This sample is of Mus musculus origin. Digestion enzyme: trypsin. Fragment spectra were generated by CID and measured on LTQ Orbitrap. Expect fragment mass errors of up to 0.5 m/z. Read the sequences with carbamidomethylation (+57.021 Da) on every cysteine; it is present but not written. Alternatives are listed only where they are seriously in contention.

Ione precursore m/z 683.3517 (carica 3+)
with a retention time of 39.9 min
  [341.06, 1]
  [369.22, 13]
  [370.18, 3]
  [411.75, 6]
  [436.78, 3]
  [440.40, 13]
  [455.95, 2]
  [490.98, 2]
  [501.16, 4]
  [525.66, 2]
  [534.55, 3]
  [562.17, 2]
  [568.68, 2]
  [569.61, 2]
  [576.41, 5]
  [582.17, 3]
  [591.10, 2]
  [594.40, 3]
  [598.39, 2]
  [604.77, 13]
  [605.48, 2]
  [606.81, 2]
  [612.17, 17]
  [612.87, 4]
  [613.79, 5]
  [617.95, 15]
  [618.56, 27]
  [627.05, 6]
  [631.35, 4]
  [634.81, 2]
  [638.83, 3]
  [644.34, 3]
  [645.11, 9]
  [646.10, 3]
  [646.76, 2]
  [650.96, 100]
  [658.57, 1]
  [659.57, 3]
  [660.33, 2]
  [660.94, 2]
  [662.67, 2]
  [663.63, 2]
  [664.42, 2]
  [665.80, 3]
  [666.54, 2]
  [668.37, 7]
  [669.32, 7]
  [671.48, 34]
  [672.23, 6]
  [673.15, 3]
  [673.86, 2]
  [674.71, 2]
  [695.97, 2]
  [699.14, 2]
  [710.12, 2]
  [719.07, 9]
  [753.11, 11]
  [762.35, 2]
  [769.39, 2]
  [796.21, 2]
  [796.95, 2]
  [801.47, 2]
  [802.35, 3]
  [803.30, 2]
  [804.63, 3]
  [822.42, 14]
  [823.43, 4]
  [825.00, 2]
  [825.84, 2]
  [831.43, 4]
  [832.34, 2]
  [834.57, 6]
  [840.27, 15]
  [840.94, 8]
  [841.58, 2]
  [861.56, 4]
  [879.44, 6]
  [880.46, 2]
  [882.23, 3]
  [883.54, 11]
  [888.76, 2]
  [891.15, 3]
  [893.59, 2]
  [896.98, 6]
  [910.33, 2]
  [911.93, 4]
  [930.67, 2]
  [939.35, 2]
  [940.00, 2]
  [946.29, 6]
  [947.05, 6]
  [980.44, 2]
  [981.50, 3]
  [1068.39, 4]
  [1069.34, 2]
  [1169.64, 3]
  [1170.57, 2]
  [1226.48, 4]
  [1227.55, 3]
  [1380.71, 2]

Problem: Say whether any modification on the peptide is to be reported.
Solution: Yes, the peptide carries carbamylation on the N-terminus.

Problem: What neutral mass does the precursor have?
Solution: Using (m/z − 1.00728) × 3, the mass is 2047.033 Da.

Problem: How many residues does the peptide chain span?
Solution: Its length is 20 residues.

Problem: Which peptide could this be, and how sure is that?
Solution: (+43.01)-IVAERPGTNSTGPGPMAPPR
Confidence: 0.85

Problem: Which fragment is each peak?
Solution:
369.22: y(3)+
370.18: y(3)+ iso1
411.75: y(8)++
440.40: y(4)+ or y(9)++
604.77: b(12)-H2O++
612.17: b(5)+
613.79: b(12)++
668.37: y(6)+
719.07: y(15)++
796.95: y(16)++
822.42: y(8)+
823.43: y(8)+ iso1
840.27: b(17)++
879.44: y(9)+
880.46: y(9)+ iso1
896.98: y(18)++
981.50: b(9)+
1169.64: b(11)+
1170.57: b(11)+ iso1
1380.71: b(14)+

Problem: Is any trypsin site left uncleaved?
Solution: No.

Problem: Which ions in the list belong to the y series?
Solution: y3, y6, y8, y9, y15, y16 and y18.